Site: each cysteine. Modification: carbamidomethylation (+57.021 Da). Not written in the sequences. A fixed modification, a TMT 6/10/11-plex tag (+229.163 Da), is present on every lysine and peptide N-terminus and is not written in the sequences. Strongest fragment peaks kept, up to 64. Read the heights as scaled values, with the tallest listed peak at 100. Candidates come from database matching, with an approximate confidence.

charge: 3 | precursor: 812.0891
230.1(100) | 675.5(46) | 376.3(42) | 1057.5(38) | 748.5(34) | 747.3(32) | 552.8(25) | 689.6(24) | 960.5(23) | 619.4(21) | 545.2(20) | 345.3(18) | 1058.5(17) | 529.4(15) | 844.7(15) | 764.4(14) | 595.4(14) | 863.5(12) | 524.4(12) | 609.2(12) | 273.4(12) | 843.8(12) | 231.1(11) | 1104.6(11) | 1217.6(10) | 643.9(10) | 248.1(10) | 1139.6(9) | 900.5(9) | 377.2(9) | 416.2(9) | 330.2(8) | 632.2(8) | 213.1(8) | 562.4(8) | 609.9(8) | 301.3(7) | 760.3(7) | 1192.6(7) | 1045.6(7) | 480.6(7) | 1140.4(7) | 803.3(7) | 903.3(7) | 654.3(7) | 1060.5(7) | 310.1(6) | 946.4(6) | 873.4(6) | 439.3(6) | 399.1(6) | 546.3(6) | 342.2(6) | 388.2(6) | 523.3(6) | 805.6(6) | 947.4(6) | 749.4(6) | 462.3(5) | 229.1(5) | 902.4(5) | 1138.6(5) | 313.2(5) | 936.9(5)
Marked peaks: 345.3 -> b1, 376.3 -> y1, 377.2 -> y1 13C, 388.2 -> a2, 416.2 -> b2, 529.4 -> y7 2+, 545.2 -> b3, 546.3 -> b3 13C, 552.8 -> b6 2+, 562.4 -> y2, 609.2 -> y8 2+ or b7 2+, 619.4 -> y3, 632.2 -> b4, 689.6 -> b8 2+, 747.3 -> b5, 748.5 -> y4, 749.4 -> y4 13C, 843.8 -> b11 2+, 844.7 -> y10 2+, 863.5 -> y5, 960.5 -> y6, 1045.6 -> y14 2+, 1057.5 -> y7, 1058.5 -> y7 13C, 1104.6 -> b6, 1217.6 -> y8
Match: DAESDKLCPPDEGWK, probability 99%
Formula: C98[13C]12H171N22[15N]3O34S | Precursor error: +0.0 ppm | Share of listed intensity explained: 51% | Backbone bonds with an ion: 14 of 14 | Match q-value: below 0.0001 | Protein: Lymphocyte antigen 75 (Ly75, Q60767) | Residues: 494-508 | Organism: Mus musculus | Precursor neutral mass: 2433.245 Da

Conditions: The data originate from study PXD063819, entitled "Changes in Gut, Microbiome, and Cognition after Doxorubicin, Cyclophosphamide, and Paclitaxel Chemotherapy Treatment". The specimen is from Mus musculus. Enzyme used for proteolysis: trypsin. What were the spectra measured on? Orbitrap Eclipse. Fragment masses are of low resolution, good to about 0.5 m/z.